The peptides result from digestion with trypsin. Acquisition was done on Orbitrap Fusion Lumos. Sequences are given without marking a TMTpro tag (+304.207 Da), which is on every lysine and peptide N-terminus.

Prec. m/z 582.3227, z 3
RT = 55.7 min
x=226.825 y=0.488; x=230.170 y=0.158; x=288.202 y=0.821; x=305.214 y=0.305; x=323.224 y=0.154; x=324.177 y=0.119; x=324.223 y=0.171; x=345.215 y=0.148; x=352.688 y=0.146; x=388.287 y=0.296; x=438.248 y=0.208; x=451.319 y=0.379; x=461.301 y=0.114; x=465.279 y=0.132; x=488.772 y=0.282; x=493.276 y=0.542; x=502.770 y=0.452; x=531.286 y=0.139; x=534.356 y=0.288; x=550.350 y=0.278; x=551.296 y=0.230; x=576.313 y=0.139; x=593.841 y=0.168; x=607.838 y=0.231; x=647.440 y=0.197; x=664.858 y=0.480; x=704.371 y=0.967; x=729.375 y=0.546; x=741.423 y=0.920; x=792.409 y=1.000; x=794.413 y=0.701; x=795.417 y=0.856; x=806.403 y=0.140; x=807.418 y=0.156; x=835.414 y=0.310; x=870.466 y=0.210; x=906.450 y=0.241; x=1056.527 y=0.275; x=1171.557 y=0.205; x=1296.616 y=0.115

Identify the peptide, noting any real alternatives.
LRDGEEPLNELR
How sure: 0.99

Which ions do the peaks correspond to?
288.202 = y2; 531.286 = y4; 741.423 = y6; 870.466 = y7; 1056.527 = y9; 1171.557 = y10; 345.215 = b3²⁺; 438.248 = b5²⁺; 502.770 = b6²⁺; 551.296 = b7²⁺; 607.838 = b8²⁺; 664.858 = b9²⁺; 729.375 = b10²⁺; 576.313 = p-H2O³⁺; 305.214 = whole tag